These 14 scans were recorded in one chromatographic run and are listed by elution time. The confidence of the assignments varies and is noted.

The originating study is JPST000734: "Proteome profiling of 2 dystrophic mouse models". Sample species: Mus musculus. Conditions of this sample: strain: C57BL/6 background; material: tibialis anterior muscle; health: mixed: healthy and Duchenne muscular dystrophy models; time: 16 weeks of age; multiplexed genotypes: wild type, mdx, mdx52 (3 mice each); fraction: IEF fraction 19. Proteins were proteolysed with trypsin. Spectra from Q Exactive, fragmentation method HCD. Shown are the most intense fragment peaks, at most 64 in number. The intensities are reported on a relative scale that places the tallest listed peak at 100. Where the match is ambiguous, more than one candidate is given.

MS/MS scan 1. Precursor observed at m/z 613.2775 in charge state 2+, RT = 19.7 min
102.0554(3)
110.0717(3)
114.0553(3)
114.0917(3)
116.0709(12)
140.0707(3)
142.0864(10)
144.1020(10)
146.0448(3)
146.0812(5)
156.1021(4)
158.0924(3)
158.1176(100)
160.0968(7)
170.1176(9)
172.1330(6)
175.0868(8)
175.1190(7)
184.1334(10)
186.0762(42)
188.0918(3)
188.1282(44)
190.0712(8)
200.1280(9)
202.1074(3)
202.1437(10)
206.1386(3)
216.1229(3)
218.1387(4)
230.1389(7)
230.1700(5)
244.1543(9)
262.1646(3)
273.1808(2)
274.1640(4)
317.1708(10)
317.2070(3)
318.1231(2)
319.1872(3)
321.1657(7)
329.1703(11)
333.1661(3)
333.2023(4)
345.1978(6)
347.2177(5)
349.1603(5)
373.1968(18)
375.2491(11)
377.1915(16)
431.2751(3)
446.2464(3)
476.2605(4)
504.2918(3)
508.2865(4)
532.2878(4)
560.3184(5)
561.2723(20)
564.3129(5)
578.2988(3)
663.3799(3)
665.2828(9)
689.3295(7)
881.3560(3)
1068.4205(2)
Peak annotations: 175.1190 is y1+ | 665.2828 is y4+ | 881.3560 is y6+ | 345.1978 is b1+ | 446.2464 is b2+ | 561.2723 is b3+ | 689.3295 is b4+ | 158.0924 is y1-NH3+ | 318.1231 is y2-NH3+ | 230.1700 is intact tag
Proposed sequence: [+229.1629]-DTDQW[+15.9949]C[+57.0215]R
P(correct): 40%
Other contenders: something unlisted (60%)

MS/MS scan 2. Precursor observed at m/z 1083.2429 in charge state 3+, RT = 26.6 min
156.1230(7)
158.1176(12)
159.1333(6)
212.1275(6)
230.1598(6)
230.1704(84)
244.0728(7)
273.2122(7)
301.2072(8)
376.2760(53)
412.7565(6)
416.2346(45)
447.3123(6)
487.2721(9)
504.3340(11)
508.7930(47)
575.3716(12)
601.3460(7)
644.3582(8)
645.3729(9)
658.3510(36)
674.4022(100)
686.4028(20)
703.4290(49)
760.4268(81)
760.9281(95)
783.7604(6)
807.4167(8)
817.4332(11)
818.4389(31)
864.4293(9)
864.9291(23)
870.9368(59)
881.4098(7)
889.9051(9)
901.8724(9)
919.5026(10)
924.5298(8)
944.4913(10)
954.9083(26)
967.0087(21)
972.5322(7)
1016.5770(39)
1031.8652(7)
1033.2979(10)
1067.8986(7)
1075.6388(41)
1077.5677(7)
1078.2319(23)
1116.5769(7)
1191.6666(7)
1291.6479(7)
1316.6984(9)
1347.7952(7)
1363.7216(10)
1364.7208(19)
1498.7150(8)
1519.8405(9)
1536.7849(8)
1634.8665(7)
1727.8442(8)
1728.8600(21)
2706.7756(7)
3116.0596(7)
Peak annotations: 376.2760 is y1+ | 504.3340 is y2+ | 575.3716 is y3+ | 703.4290 is y4+ | 919.5026 is y6+ | 1347.7952 is y8+ | 674.4022 is y8++ | 1519.8405 is y10+ | 760.4268 is y10++ | 1634.8665 is y11+ | 944.4913 is y21+++ | 301.2072 is b1+ | 416.2346 is b2+ | 487.2721 is b3+ | 1016.5770 is b6+ | 508.7930 is b6++ | 658.3510 is b9++ | 1727.8442 is b13+ | 864.4293 is b13++ | 686.4028 is y4-NH3+ | 273.2122 is a1+ | 601.3460 is DAGK[+229.1629] internal | 645.3729 is DAK[+229.1629]T internal | 230.1704 is intact tag | 760.9281 is y10++ iso1 | 864.9291 is b13++ iso1 | 1728.8600 is b13+ iso1
Proposed sequence: [+229.1629]-ADAGK[+229.1629]DANNPAEN[+0.9840]GDAK[+229.1629]TDQAQK[+229.1629] selected as M+1
P(correct): 90%
Other contenders: none

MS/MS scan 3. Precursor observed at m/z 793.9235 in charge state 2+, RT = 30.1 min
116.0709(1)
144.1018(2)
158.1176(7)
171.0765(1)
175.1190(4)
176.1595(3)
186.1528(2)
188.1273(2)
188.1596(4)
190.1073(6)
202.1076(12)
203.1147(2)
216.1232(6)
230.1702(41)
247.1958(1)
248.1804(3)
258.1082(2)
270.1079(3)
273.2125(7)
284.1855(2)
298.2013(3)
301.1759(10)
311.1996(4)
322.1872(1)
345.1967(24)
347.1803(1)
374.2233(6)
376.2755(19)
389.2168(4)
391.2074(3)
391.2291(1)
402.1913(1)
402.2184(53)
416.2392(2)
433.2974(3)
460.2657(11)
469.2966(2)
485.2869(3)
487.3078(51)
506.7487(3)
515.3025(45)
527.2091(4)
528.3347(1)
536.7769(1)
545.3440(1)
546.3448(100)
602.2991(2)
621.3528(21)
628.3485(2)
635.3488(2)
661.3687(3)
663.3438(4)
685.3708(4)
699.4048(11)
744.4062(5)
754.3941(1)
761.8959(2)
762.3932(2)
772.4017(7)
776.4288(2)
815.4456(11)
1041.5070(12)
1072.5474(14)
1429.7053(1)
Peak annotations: 376.2755 is y1+ | 433.2974 is y2+ | 546.3448 is y3+ | 661.3687 is y4+ | 815.4456 is y6+ | 1072.5474 is y9+ | 536.7769 is y9++ | 345.1967 is b1+ | 402.2184 is b2+ | 515.3025 is b3+ | 628.3485 is b4+ | 685.3708 is b5+ | 772.4017 is b6+ | 1041.5070 is b9+ | 528.3347 is y3-H2O+ | 754.3941 is b6-H2O+ | 374.2233 is a2+ | 487.3078 is a3+ | 744.4062 is a6+ | 171.0765 is P[+15.9949]G internal | 258.1082 is P[+15.9949]GS internal | 270.1079 is PGD internal | 527.2091 is P[+15.9949]GSPGD internal | 230.1702 is intact tag
Proposed sequence: [+229.1629]-DGIP[+15.9949]GSPGDP[+15.9949]GK[+229.1629]
P(correct): 90%
Other contenders: none

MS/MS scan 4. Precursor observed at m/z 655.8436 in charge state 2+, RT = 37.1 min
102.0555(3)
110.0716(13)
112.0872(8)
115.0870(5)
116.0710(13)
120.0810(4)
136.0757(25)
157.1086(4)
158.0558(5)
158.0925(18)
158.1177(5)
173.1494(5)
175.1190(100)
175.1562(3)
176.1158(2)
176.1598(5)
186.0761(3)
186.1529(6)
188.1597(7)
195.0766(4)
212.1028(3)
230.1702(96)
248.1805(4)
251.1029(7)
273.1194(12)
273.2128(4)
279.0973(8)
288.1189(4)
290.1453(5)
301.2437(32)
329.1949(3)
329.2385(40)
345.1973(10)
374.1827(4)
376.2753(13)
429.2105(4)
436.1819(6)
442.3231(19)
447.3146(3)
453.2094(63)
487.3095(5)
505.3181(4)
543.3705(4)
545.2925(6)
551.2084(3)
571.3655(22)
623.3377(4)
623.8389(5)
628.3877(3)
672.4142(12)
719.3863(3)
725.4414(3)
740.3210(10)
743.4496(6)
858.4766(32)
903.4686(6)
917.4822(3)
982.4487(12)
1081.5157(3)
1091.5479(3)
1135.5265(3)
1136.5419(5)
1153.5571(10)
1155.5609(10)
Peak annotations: 175.1190 is y1+ | 290.1453 is y2+ | 453.2094 is y3+ | 740.3210 is y6+ | 982.4487 is y8+ | 329.2385 is b1+ | 442.3231 is b2+ | 571.3655 is b3+ | 672.4142 is b4+ | 743.4496 is b5+ | 858.4766 is b6+ | 157.1086 is y1-H2O+ | 158.0925 is y1-NH3+ | 273.1194 is y2-NH3+ | 436.1819 is y3-NH3+ | 551.2084 is y4-NH3+ | 725.4414 is b5-H2O+ | 301.2437 is a1+ | 543.3705 is a3+ | 251.1029 is DY-CO internal | 279.0973 is DY internal | 288.1189 is TAD internal | 102.0555 is immonium E | 112.0872 is immonium R-NH3 | 136.0757 is immonium Y | 230.1702 is intact tag
Proposed sequence: [+229.1629]-VLETADYDR
P(correct): 99%
Other contenders: none

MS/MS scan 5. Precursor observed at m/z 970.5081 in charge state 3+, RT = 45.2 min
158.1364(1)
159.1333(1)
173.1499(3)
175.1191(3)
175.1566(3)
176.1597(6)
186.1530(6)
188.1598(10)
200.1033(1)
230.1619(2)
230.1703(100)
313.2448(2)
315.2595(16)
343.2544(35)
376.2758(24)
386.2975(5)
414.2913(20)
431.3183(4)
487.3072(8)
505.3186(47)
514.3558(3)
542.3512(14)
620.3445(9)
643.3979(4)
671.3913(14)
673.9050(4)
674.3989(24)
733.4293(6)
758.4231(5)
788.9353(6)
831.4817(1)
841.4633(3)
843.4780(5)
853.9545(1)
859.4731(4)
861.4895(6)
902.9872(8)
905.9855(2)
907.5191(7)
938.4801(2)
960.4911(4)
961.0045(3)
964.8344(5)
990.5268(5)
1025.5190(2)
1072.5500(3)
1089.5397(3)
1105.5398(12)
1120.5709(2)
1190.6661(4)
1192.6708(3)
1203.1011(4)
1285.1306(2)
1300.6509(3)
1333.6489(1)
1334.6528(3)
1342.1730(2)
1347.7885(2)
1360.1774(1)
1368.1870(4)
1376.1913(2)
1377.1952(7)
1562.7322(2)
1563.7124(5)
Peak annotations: 376.2758 is y1+ | 505.3186 is y2+ | 620.3445 is y3+ | 733.4293 is y4+ | 861.4895 is y5+ | 1347.7885 is y7+ | 674.3989 is y7++ | 788.9353 is y9++ | 902.9872 is y11++ | 343.2544 is b1+ | 414.2913 is b2+ | 542.3512 is b3+ | 671.3913 is b4+ | 758.4231 is b5+ | 859.4731 is b6+ | 1105.5398 is b8+ | 1333.6489 is b10+ | 1562.7322 is b12+ | 960.4911 is b13++ | 1203.1011 is b17++ | 487.3072 is y2-H2O+ | 843.4780 is y5-H2O+ | 841.4633 is b6-H2O+ | 315.2595 is a1+ | 386.2975 is a2+ | 514.3558 is a3+ | 643.3979 is a4+ | 831.4817 is a6+ | 964.8344 is precursor-NH3+++ | 200.1033 is AQ internal | 230.1703 is intact tag
Proposed sequence: [+229.1629]-LAQESTMDVENDK[+229.1629]Q[+0.9840]QLDEK[+229.1629]
P(correct): 90%
Other contenders: [+229.1629]-LAQESTMDVEN[+0.9840]DK[+229.1629]QQLDEK[+229.1629] (10%)

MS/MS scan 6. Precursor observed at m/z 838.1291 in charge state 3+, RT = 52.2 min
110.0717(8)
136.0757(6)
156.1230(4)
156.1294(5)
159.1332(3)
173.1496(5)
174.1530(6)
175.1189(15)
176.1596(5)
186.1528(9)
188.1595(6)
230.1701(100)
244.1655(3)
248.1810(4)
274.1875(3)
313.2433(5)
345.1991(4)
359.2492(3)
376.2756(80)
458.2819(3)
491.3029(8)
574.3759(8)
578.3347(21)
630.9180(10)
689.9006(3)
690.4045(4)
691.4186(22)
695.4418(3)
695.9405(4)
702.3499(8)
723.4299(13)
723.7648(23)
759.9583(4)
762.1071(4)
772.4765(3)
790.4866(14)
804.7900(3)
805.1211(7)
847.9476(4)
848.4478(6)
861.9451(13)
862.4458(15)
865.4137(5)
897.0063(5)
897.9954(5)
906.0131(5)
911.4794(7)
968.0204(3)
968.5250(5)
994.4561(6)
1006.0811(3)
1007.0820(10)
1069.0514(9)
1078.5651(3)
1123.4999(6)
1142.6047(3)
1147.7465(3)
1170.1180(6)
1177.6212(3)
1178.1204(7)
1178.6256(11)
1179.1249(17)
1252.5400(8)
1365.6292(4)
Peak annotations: 376.2756 is y1+ | 491.3029 is y2+ | 578.3347 is y3+ | 691.4186 is y4+ | 790.4866 is y5+ | 1147.7465 is y6+ | 574.3759 is y6++ | 630.9180 is y7++ | 695.4418 is y8++ | 759.9583 is y9++ | 906.0131 is y11++ | 702.3499 is b3+ | 865.4137 is b4+ | 994.4561 is b5+ | 1123.4999 is b6+ | 1252.5400 is b7+ | 1365.6292 is b8+ | 861.9451 is b9++ | 911.4794 is b10++ | 968.0204 is b11++ | 1069.0514 is b13++ | 359.2492 is y1-NH3+ | 772.4765 is y5-H2O+ | 897.0063 is y11-H2O++ | 136.0757 is immonium Y | 230.1701 is intact tag | 695.9405 is y8++ iso1 | 862.4458 is b9++ iso1 | 968.5250 is b11++ iso1
Proposed sequence: [+229.1629]-EDK[+100.0160]YEEEIK[+229.1629]VLSDK[+229.1629]
P(correct): 90%
Other contenders: none

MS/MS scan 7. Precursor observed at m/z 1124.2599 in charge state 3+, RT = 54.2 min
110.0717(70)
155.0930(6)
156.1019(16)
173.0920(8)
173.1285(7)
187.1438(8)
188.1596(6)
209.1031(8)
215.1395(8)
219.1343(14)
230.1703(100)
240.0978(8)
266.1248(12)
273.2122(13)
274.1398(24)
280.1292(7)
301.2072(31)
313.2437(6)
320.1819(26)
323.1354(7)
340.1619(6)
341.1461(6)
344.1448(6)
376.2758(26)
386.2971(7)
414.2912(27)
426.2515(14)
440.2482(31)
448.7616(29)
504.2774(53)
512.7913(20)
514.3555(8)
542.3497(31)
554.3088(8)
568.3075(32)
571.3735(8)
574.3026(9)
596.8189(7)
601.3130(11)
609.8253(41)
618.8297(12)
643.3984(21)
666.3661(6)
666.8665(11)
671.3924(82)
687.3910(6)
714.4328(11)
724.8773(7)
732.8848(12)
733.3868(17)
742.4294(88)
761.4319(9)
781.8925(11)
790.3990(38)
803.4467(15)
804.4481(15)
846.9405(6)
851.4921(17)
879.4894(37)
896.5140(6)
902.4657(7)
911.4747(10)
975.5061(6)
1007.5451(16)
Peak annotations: 376.2758 is y1+ | 301.2072 is b1+ | 414.2912 is b2+ | 542.3497 is b3+ | 671.3924 is b4+ | 742.4294 is b5+ | 879.4894 is b6+ | 440.2482 is b6++ | 1007.5451 is b7+ | 504.2774 is b7++ | 568.3075 is b8++ | 618.8297 is b9++ | 732.8848 is b11++ | 790.3990 is b12++ | 846.9405 is b13++ | 609.8253 is b9-H2O++ | 666.3661 is b10-H2O++ | 781.8925 is b12-NH3++ | 902.4657 is b14-NH3++ | 273.2122 is a1+ | 386.2971 is a2+ | 514.3555 is a3+ | 643.3984 is a4+ | 714.4328 is a5+ | 851.4921 is a6+ | 187.1438 is TL-CO internal | 209.1031 is AH internal | 215.1395 is TL internal | 266.1248 is HQ internal | 344.1448 is DK[+100.0160] internal | 110.0717 is immonium H | 230.1703 is intact tag | 666.8665 is b10-H2O++ iso1 | 733.3868 is b11++ iso1
Proposed sequence: [+229.1629]-ALQEAHQQTLDDLQAEEDK[+100.0160]VNSLSK[+229.1629] selected as M+2
P(correct): 80%
Other contenders: something unlisted (20%)

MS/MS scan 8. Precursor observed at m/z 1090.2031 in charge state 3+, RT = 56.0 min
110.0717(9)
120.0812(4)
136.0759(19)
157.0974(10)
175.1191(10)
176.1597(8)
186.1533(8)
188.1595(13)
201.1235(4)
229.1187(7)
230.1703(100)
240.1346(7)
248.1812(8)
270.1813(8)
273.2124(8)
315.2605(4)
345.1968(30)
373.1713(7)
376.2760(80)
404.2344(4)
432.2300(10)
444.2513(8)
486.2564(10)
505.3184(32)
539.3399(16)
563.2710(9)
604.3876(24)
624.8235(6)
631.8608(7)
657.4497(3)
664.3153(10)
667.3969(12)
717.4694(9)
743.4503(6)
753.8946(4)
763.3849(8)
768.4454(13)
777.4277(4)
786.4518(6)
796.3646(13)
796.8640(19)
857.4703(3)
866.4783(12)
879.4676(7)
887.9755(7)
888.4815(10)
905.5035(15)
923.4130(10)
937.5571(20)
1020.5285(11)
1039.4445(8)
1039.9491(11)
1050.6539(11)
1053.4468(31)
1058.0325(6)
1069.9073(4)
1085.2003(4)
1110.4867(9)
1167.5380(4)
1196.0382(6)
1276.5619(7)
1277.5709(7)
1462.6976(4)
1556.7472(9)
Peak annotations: 376.2760 is y1+ | 505.3184 is y2+ | 604.3876 is y3+ | 717.4694 is y4+ | 937.5571 is y6+ | 1462.6976 is y24++ | 345.1968 is b1+ | 432.2300 is b2+ | 563.2710 is b3+ | 664.3153 is b4+ | 763.3849 is b5+ | 923.4130 is b6+ | 796.3646 is b11++ | 1053.4468 is b17++ | 1276.5619 is b21++ | 404.2344 is a2+ | 201.1235 is TV internal | 229.1187 is VE internal | 136.0759 is immonium Y | 230.1703 is intact tag | 796.8640 is b11++ iso1
Proposed sequence: [+229.1629]-DSMTVC[+57.0215]WNRPDSD[-18.0106]GGSEIIGYIVEK[+229.1629]
P(correct): 45%
Other contenders: [+229.1629]-DSMTVC[+57.0215]WNRPDS[-18.0106]DGGSEIIGYIVEK[+229.1629] (15%); [+229.1629]-DSMTVC[+57.0215]WNRPDSDGGS[-18.0106]EIIGYIVEK[+229.1629] (15%); [+229.1629]-DSMTVC[+57.0215]WNRPDSDGGSE[-18.0106]IIGYIVEK[+229.1629] (5%); something unlisted (20%)

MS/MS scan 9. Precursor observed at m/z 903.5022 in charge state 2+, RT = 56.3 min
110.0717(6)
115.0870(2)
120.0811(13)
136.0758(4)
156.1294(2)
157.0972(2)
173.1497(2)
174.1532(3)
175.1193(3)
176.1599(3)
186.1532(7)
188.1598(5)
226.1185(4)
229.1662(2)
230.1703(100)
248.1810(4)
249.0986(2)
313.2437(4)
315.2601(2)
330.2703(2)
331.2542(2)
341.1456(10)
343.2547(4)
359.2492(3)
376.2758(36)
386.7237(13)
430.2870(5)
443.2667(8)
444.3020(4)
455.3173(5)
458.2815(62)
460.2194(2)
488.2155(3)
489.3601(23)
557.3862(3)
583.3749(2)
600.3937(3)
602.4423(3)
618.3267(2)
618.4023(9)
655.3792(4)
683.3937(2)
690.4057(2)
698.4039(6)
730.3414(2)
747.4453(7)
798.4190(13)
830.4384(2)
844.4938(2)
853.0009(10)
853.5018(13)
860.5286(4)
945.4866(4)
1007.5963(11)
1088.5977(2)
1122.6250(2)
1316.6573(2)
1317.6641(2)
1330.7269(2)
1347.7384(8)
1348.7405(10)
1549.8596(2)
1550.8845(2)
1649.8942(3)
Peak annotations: 376.2758 is y1+ | 489.3601 is y2+ | 618.4023 is y3+ | 747.4453 is y4+ | 860.5286 is y5+ | 1007.5963 is y6+ | 1122.6250 is y7+ | 1347.7384 is y9+ | 458.2815 is b1+ | 683.3937 is b3+ | 798.4190 is b4+ | 945.4866 is b5+ | 1316.6573 is b8+ | 359.2492 is y1-NH3+ | 600.3937 is y3-H2O+ | 430.2870 is a1+ | 226.1185 is PQ internal | 341.1456 is PQD internal | 488.2155 is PQDF internal | 730.3414 is PQDFLE internal | 120.0811 is immonium F | 230.1703 is intact tag | 1317.6641 is b8+ iso1 | 1348.7405 is y9+ iso1
Proposed sequence: [+229.1629]-K[+100.0160]PQDFLEELK[+229.1629] selected as M+1
P(correct): 90%
Other contenders: none

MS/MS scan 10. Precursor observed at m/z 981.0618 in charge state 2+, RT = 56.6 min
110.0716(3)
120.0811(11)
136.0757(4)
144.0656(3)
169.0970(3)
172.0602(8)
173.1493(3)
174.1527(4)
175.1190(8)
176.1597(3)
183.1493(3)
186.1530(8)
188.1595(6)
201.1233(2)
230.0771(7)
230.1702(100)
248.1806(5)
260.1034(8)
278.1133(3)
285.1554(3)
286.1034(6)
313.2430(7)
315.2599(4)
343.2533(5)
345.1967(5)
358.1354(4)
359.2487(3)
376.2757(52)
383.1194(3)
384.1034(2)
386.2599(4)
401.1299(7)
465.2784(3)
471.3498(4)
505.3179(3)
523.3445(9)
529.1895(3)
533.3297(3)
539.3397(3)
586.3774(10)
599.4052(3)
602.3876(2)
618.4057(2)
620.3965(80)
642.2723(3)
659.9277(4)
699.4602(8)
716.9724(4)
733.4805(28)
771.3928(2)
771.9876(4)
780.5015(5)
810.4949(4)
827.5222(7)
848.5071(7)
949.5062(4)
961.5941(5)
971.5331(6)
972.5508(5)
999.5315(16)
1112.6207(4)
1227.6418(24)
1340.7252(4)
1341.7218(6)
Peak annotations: 376.2757 is y1+ | 523.3445 is y2+ | 620.3965 is y3+ | 733.4805 is y4+ | 848.5071 is y5+ | 961.5941 is y6+ | 999.5315 is b6+ | 1112.6207 is b7+ | 1227.6418 is b8+ | 1340.7252 is b9+ | 359.2487 is y1-NH3+ | 602.3876 is y3-H2O+ | 971.5331 is a6+ | 230.0771 is ND internal | 358.1354 is NDQ internal | 120.0811 is immonium F | 230.1702 is intact tag | 1341.7218 is b9+ iso1
Proposed sequence: [+229.1629]-ANDQLK[+100.0160]IDIPFK[+229.1629] selected as M+1
P(correct): 90%
Other contenders: none

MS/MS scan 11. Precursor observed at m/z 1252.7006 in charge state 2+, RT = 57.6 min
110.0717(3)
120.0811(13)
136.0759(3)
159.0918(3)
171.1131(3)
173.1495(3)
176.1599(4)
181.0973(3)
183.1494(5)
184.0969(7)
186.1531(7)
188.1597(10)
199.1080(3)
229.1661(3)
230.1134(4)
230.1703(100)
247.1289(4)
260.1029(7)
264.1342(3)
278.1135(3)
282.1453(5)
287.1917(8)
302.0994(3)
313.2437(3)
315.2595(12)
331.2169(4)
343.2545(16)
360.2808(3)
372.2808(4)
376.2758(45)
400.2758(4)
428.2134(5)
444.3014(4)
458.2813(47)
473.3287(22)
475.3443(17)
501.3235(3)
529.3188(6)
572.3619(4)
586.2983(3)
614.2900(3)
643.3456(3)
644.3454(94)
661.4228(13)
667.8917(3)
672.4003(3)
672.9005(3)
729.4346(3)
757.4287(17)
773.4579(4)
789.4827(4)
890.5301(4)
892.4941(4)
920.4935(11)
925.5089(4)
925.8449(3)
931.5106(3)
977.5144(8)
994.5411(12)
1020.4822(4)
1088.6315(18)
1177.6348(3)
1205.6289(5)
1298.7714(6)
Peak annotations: 376.2758 is y1+ | 475.3443 is y2+ | 661.4228 is y3+ | 789.4827 is y4+ | 890.5301 is y5+ | 1088.6315 is y7+ | 1298.7714 is y9+ | 343.2545 is b1+ | 458.2813 is b2+ | 529.3188 is b3+ | 644.3454 is b4+ | 757.4287 is b5+ | 920.4935 is b6+ | 977.5144 is b7+ | 1205.6289 is b8+ | 315.2595 is a1+ | 501.3235 is a3+ | 729.4346 is a5+ | 892.4941 is a6+ | 1177.6348 is a8+ | 171.1131 is PT-CO internal | 181.0973 is PT-H2O internal | 199.1080 is PT internal | 230.1134 is TQ internal | 302.0994 is DAD internal | 428.2134 is PTTQ internal | 614.2900 is PTTQW internal | 136.0759 is immonium Y | 159.0918 is immonium W | 230.1703 is intact tag
Proposed sequence: [+229.1629]-IDADIYGK[+100.0160]PIPTTQWVK[+229.1629] selected as M+1
P(correct): 90%
Other contenders: none

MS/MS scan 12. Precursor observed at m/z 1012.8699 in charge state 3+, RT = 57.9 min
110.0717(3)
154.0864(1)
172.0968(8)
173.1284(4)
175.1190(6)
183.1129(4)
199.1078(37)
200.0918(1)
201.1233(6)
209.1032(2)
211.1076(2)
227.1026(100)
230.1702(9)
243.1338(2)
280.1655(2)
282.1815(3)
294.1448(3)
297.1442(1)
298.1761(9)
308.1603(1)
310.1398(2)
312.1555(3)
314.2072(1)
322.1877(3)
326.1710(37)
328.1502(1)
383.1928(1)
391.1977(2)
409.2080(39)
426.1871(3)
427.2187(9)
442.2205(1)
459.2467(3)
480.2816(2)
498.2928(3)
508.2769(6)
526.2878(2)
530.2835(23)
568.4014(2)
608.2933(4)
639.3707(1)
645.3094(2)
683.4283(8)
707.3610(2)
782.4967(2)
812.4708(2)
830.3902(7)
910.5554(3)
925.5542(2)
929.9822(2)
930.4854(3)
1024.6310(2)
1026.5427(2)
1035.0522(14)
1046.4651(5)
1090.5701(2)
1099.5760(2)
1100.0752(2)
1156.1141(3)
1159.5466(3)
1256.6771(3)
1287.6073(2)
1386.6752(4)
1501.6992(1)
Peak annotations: 175.1190 is y1+ | 322.1877 is y2+ | 459.2467 is y3+ | 530.2835 is y4+ | 645.3094 is y5+ | 830.3902 is y7+ | 1046.4651 is y9+ | 1159.5466 is y10+ | 1287.6073 is y11+ | 1386.6752 is y12+ | 1501.6992 is y13+ | 442.2205 is y3-NH3+ | 110.0717 is immonium H | 230.1702 is intact tag
Proposed sequence: [+229.1629]-VPEVTVLEPLK[+100.0160]DVQLSEGQDAHFR selected as M+1
P(correct): 40%
Other contenders: something unlisted (60%)

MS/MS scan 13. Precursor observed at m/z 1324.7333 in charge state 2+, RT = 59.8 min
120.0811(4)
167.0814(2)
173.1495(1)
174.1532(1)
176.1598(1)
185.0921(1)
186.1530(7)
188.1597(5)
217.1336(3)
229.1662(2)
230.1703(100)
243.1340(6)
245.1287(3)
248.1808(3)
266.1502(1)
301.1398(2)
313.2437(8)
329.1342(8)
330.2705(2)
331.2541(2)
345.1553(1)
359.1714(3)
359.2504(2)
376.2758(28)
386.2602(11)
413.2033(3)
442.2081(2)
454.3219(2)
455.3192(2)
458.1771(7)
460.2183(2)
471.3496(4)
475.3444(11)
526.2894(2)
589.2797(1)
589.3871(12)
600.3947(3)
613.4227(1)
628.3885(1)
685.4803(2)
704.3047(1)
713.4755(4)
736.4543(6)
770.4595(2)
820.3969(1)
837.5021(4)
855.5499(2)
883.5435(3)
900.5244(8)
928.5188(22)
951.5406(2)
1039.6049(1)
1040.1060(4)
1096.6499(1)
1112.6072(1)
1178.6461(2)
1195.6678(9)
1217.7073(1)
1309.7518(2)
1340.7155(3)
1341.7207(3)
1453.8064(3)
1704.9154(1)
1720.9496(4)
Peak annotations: 376.2758 is y1+ | 475.3444 is y2+ | 589.3871 is y3+ | 736.4543 is y4+ | 837.5021 is y5+ | 951.5406 is y6+ | 1195.6678 is y8+ | 1720.9496 is y13+ | 928.5188 is b5+ | 1112.6072 is b7+ | 1340.7155 is b9+ | 1453.8064 is b10+ | 359.2504 is y1-NH3+ | 1178.6461 is y8-NH3+ | 900.5244 is a5+ | 359.1714 is PFN internal | 413.2033 is K[+100.0160]PS internal | 460.2183 is PFNT internal | 526.2894 is IK[+100.0160]PS internal | 120.0811 is immonium F | 230.1703 is intact tag | 1341.7207 is b9+ iso1
Proposed sequence: [+229.1629]-DIEIK[+100.0160]PSVELPFNTFNVK[+229.1629]
P(correct): 90%
Other contenders: none

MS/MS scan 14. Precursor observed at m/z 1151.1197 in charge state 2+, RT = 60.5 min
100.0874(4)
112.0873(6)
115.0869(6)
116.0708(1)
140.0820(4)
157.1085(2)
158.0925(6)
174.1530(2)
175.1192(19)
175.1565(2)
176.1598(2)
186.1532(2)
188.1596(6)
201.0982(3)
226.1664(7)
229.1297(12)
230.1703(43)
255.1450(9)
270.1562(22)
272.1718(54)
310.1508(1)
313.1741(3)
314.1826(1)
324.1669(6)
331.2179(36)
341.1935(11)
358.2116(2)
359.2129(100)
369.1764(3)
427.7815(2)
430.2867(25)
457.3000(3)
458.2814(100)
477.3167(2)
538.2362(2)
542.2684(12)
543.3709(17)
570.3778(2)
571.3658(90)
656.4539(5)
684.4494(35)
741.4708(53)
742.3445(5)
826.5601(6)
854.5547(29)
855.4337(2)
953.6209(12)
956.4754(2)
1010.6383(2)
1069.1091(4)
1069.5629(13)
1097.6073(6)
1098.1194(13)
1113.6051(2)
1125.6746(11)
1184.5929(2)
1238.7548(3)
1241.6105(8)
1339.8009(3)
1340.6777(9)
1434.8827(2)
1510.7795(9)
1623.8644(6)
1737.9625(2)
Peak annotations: no ion series assigned
Proposed sequence: unassigned